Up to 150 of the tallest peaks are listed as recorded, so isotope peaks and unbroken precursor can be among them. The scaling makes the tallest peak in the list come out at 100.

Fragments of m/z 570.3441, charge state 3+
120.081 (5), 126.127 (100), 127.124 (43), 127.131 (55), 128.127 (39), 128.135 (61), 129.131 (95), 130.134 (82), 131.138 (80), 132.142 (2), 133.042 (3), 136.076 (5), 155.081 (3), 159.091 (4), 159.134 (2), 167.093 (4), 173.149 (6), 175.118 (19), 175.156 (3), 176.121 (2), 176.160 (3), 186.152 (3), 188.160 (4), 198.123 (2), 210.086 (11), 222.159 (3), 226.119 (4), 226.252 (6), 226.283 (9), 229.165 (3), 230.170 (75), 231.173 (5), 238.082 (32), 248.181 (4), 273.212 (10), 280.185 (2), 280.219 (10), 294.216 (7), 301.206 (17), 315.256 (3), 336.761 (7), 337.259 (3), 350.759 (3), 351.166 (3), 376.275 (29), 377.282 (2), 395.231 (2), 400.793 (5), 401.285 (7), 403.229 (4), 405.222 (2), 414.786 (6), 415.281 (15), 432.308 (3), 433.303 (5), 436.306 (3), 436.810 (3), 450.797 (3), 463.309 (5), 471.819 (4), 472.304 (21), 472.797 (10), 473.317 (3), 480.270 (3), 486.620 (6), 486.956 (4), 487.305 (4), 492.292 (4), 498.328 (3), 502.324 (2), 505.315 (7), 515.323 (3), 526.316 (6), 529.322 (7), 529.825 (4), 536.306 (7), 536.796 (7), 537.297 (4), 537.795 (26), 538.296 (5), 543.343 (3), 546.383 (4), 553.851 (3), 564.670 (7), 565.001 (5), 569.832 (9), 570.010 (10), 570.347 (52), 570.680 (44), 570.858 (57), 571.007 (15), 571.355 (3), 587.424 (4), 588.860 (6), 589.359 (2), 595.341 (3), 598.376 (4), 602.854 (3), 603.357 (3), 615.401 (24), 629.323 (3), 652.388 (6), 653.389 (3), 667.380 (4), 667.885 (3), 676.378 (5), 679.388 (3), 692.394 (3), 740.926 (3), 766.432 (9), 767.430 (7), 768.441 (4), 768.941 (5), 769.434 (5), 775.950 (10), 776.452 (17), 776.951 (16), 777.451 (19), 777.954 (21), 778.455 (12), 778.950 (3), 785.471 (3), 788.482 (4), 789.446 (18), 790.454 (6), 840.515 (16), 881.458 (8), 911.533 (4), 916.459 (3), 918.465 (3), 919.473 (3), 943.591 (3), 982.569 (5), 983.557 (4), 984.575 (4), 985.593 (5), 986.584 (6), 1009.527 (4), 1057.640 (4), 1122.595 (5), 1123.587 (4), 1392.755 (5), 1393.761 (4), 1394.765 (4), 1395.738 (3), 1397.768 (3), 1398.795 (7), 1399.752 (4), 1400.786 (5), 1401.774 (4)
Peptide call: [TMT6plex]-K[TMT6plex]IQDNFEK[TMT6plex], firm
Modifications: a TMT 6/10/11-plex tag on the N-terminus, a TMT 6/10/11-plex tag on K1 and a TMT 6/10/11-plex tag on K8 | Molecular formula: C69[13C]12H132N15[15N]3O21 | Calculated monoisotopic mass: 1708.0128 Da | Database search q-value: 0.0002 | Protein: Glycogen debranching enzyme (AGL, P35573) | Taxon: Homo sapiens | Neutral mass: 1708.010 Da
Ion assignments:
m/z 120.081: immonium F
m/z 126.127: tag reporter
m/z 127.124: tag reporter
m/z 127.131: tag reporter
m/z 128.127: tag reporter
m/z 128.135: tag reporter
m/z 129.131: tag reporter
m/z 130.134: tag reporter
m/z 131.138: tag reporter
m/z 132.142: tag reporter isotope
m/z 230.170: tag ion
m/z 231.173: tag ion isotope
m/z 294.216: b1++
m/z 350.759: b2++
m/z 376.275: y1+
m/z 414.786: b3++
m/z 472.304: b4++
m/z 487.305: y2-H2O+
m/z 505.315: y2+
m/z 529.322: b5++
m/z 529.825: b5++ isotope
m/z 564.670: precursor-NH3+++
m/z 565.001: precursor-NH3+++ isotope
m/z 570.347: precursor+++
m/z 570.680: precursor+++ isotope
m/z 587.424: b1+
m/z 602.854: b6++
m/z 603.357: b6++ isotope
m/z 652.388: y3+
m/z 653.389: y3+ isotope
m/z 667.380: b7++
m/z 667.885: b7++ isotope
m/z 766.432: y4+
m/z 767.430: y4+ isotope
m/z 881.458: y5+
m/z 943.591: b4+
m/z 1009.527: y6+
m/z 1057.640: b5+
m/z 1122.595: y7+

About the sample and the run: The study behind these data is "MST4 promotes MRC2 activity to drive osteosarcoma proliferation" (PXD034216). The material is from Homo sapiens. Recorded for this sample: strain: SaOS-2; material: osteosarcoma cells; tmt mix: MST4 overexpression and empty vector control, three replicates each. Enzymatic digestion was performed using trypsin. Acquired on Orbitrap Fusion with HCD.